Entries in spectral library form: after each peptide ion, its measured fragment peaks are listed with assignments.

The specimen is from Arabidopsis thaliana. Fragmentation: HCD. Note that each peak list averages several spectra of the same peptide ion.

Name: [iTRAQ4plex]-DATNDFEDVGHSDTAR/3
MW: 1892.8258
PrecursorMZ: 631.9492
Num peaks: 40
110.070 55 imm(H)
145.107 61 intact tag
158.090 16 y1-17
167.091 10 internal GH-28
175.117 39 y1
188.149 12
195.085 26 internal GH
202.128 15
260.133 26 b1
284.156 15
291.211 90
303.175 26 a2
331.169 42 b2
334.656 10 y6-18^2
343.659 16 y6^2
347.200 52 y3
362.248 23
388.191 34
392.257 12
404.222 12 a3
414.206 72 b3-18
419.269 22
432.217 60 b3
462.223 11 y4
473.279 11
501.272 32
516.320 100
521.301 16
527.288 18
545.300 27
546.263 18
549.255 44 y5
603.352 43
658.382 11
661.284 80 b5
686.314 11 y6
716.436 11
743.332 30 y7
758.401 10
763.424 12
Posterior probability: 0.99

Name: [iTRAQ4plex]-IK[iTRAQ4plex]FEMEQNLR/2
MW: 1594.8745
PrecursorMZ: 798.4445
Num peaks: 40
101.086 11
110.069 19
145.106 100 intact tag
145.116 10
158.090 20 y1-17
163.116 8
175.116 67 y1
200.136 10
228.179 18
230.195 8 a1
288.199 11 y2
291.210 27
301.196 18
385.214 14 y3-17
389.752 8
402.239 9 y3
403.748 42
420.267 9 internal K[iTRAQ4plex]F
444.256 8
444.550 59
444.599 96
469.268 14 b5^2
502.388 8 a2
530.296 29 y4
530.382 20 b2
533.788 16 b6^2
542.300 8
549.305 9 internal K[iTRAQ4plex]FE
597.817 14 b7^2
649.456 9 a3
662.393 8
677.447 11 b3
790.373 28 y6
806.489 29 b4
919.415 16 y7
937.528 8 b5
1066.468 29
1338.671 13 y9
1339.700 8
1451.763 21
Posterior probability: 0.99

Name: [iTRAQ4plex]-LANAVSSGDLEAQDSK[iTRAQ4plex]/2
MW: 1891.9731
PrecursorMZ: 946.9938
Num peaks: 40
145.109 78 intact tag
186.086 5 internal AN
230.197 13 a1
240.871 4
258.194 28 b1
258.760 4
291.216 26 y1
329.232 10 b2
360.238 7 y2-18
362.424 4
378.247 96 y2
415.280 11 a3
443.274 100 b3
444.215 4
444.267 7
444.452 6
444.594 64
445.714 9
469.276 4
478.608 4
485.184 4
486.317 17 a4
493.277 7 y3
514.311 79 b4
585.384 5 a5
596.354 5 b5-17
613.377 10 b5
665.380 4
692.364 10
741.791 4
828.031 4
913.872 4
1280.619 5 y11
1448.858 5
1584.535 5
1594.915 5
1617.368 5
1633.847 4
1694.379 4
1827.987 5
Posterior probability: 0.99

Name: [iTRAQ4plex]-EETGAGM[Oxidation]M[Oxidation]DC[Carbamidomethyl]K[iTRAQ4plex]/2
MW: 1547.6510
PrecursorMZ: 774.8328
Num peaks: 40
145.109 36 intact tag
232.308 5
246.157 28 a1
274.151 28 b1
291.215 15 y1
298.973 4
345.225 6
403.194 14 b2
434.220 7 y2-17
445.743 100
451.246 82 y2
486.237 8
510.978 5
543.257 6 b4-18
561.264 10 b4
566.274 8 y3
577.860 7
632.299 13 b5
636.003 6
649.311 6 y4-64
680.550 6
685.081 8
688.562 13
689.325 9 b6
692.609 5
696.714 8
705.013 14
706.174 5
710.841 7
713.462 7
745.609 4
787.780 5
789.374 10
917.424 7
1142.620 6
1171.965 5
1384.185 5
1465.069 5
1537.377 7
1543.478 5
Posterior probability: 0.99

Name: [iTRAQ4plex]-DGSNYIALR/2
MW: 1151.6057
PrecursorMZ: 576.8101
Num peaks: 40
101.088 8
130.098 6
136.076 46 imm(Y)
145.109 19 intact tag
156.113 12
157.108 5 y1-18
157.134 17 internal IA-28
158.092 31 y1-17
175.119 100 y1
185.128 9 internal IA
188.151 64
250.118 7 internal NY-28
260.136 40 b1
271.177 16 y2-17
278.114 5 internal NY
288.203 7 y2
291.216 19
342.213 12 y3-17
356.120 7
359.240 14 y3
376.194 8 a3
386.179 14 b3-18
391.197 5 internal NYI
394.171 7
404.187 9 b3
422.166 10 internal GSNY
472.325 11 y4
490.234 7 a4
500.221 12 b4-18
518.232 76 b4
537.195 11
635.388 11 y5
653.301 39 a5
663.283 6 b5-18
681.296 67 b5
749.425 8 y6
794.379 10 b6
865.414 6 b7
893.483 47 y8
1008.511 44
Posterior probability: 0.99